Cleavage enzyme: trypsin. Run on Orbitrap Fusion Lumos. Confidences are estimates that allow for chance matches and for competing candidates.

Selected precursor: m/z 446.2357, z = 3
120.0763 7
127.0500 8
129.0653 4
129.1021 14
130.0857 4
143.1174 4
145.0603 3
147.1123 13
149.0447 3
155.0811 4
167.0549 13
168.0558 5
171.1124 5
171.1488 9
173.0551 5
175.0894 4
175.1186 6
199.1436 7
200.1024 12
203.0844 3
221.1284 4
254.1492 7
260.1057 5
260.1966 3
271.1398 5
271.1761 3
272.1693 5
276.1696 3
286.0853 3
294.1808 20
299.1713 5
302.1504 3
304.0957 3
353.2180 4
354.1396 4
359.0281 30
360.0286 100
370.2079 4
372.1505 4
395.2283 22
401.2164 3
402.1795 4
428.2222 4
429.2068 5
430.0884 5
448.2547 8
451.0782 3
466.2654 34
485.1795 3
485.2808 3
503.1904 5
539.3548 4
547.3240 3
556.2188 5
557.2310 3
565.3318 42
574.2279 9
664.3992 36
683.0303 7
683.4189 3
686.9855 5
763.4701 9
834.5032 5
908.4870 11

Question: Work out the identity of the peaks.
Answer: 147.1123 = y1 +K; 294.1808 = y2 +F; 395.2283 = y3 +T; 466.2654 = y4 +A; 565.3318 = y5 +V; 664.3992 = y6 +V; 763.4701 = y7 +V; 834.5032 = y8 +A; 173.0551 = b2 +GD; 304.0957 = b3 +M; 503.1904 = b6 +AGA; 574.2279 = b7 +A; 129.1021 = y1-H2O; 130.0857 = y1-NH3; 276.1696 = y2-H2O; 448.2547 = y4-H2O; 547.3240 = y5-H2O; 286.0853 = b3-H2O; 485.1795 = b6-H2O; 556.2188 = b7-H2O; 145.0603 = a2; 200.1024 = AGA internal; 260.1057 = MAG internal; 271.1398 = AGAA internal; 299.1713 = GAAV internal

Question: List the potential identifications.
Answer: GDMAGAAVVVATFK
Posterior probability: 0.99

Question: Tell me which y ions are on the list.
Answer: y1, y2, y3, y4, y5, y6, y7 and y8.

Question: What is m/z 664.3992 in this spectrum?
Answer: Assignment for m/z 664.3992: y6, i.e. the last 6 residues (VVATFK), charge 1+.